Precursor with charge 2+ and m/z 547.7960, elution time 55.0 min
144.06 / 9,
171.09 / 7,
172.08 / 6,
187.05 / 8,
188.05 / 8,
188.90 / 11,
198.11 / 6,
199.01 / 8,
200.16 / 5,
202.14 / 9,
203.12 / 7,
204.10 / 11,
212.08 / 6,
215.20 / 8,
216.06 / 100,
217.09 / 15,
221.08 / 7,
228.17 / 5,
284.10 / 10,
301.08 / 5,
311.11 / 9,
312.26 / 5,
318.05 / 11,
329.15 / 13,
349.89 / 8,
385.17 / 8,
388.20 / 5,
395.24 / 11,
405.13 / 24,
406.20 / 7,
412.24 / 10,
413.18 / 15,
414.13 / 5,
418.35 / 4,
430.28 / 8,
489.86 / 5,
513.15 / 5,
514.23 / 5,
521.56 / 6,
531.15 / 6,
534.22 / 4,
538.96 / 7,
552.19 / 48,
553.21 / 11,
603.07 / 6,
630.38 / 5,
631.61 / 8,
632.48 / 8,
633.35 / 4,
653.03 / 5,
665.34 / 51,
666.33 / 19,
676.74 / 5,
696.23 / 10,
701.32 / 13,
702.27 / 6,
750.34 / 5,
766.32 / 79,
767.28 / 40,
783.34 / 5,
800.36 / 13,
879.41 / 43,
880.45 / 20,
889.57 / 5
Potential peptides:
1. TNITLFSNGK (prob. 99%)
PTMs: none | Calculated monoisotopic mass: 1093.5768 Da | Matched intensity: 67% | Backbone bonds with an ion: 7 of 9 | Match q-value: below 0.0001 | Protein match: Type IV pilus assembly protein PilM (HMPREF0389_00416, D6GS60) | Residues: 240-249 | Residues the ladder does not order: T1-N2, G9-K10
Peaks accounted for: y2-NH3+ (187.05), a2+ (188.05), b2-H2O+ (198.11), b2-NH3+ (199.01), y2+ (204.10), b2+ (216.06), b3-H2O+ (311.11), y3+ (318.05), b3+ (329.15), y4-NH3+ (388.20), y4+ (405.13), y4+ isotope (406.20), b4-H2O+ (412.24), b4-NH3+ (413.18), b4-NH3+ isotope (414.13), b4+ (430.28), y5-H2O+ (534.22), y5+ (552.19), y5+ isotope (553.21), y6+ (665.34), y6+ isotope (666.33), y7+ (766.32), y7+ isotope (767.28), y8+ (879.41), y8+ isotope (880.45)

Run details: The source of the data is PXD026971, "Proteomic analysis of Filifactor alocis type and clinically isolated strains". This one is from Filifactor alocis. Recorded for this sample: material: cells; medium: fastidious anaerobe agar; time: 3 days; extract: tryptic digest (PreOmics iST). The digesting enzyme was trypsin. Mass spectrometer Orbitrap Fusion, fragmentation HCD. Low-resolution MS/MS; allow 0.5 m/z on fragment masses.